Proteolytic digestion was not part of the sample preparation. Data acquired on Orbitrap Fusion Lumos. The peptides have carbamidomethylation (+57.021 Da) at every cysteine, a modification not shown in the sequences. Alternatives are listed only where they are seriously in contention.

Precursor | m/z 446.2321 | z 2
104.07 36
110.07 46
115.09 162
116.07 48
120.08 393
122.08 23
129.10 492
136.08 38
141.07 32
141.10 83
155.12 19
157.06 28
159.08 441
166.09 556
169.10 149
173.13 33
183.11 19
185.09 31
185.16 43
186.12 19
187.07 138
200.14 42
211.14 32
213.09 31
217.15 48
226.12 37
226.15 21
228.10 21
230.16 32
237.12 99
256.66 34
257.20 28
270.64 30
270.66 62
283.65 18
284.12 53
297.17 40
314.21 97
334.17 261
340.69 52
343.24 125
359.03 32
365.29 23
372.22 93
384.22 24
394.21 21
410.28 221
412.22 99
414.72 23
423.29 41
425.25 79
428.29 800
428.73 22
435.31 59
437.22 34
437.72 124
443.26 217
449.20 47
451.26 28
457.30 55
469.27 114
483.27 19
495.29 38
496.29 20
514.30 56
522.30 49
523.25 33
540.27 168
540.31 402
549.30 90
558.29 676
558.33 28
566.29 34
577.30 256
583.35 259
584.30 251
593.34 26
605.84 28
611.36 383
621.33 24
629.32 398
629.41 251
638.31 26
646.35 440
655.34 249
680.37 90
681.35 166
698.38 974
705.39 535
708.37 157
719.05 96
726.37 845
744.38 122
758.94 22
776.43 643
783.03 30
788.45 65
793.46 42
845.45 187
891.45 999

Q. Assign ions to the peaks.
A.
ion	m/z
y1 +F	166.09
y2 +A	237.12
y3 +P	334.17
y4 +D	449.20
y5 +K	577.30
y6 +K	705.39
y7 +A	776.43
b2 +DA	187.07
b4 +KK	443.26
b5 +D	558.29
b6 +P	655.34
b7 +A	726.37
b4-H2O	425.25
b5-H2O	540.27
b5-H2O++	270.64
b6-NH3	638.31
b7-H2O	708.37
a2	159.08
a7	698.38
precursor-H2O++	437.22
precursor-NH3++	437.72
precursor	891.45
int. DPA	284.12
int. KKD	372.22
int. KDPA	412.22
int. KKDP	469.27
immonium F	120.08

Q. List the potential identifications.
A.
- DAKKDPAF, very high, 99%

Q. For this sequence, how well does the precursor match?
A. Taking 446.2322 as the calculated m/z, the error equals -0.2 ppm.

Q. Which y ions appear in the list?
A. y1, y2, y3, y4, y5, y6 and y7.